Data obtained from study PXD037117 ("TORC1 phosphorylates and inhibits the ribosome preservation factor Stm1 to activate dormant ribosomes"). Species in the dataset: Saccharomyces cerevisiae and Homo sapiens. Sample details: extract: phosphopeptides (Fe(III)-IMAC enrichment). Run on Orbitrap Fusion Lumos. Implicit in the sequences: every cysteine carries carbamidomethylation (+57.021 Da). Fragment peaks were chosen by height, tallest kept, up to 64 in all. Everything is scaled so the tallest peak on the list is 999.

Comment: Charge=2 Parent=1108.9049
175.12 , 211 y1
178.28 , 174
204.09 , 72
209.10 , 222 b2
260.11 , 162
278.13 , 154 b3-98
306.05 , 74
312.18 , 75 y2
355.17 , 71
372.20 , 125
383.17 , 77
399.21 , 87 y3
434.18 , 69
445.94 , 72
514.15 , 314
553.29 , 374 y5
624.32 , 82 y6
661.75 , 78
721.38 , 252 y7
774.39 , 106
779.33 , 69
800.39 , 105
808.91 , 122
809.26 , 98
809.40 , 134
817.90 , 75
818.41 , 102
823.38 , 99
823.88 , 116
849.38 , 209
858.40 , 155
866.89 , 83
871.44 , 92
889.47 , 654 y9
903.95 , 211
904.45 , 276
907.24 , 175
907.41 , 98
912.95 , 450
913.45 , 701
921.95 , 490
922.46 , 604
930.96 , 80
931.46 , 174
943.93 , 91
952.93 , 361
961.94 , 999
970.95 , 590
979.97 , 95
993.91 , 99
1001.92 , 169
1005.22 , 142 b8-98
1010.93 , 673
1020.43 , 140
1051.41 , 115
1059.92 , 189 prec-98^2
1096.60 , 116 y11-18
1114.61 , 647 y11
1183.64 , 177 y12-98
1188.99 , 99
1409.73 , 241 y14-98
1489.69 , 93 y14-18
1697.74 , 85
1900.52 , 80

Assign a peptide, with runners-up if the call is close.
HAS[Phospho]S[Phospho]S[Phospho]PES[Phospho]PKPAPAPGSHR
Estimated confidence: confident, 99%
Not ruled out: none found

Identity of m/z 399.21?
At m/z 399.21 the ion is y3, which denotes the last 3 residues (SHR), charge 1+.

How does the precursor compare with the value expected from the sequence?
The m/z calculates to 1108.9018, so the error is +2.8 ppm.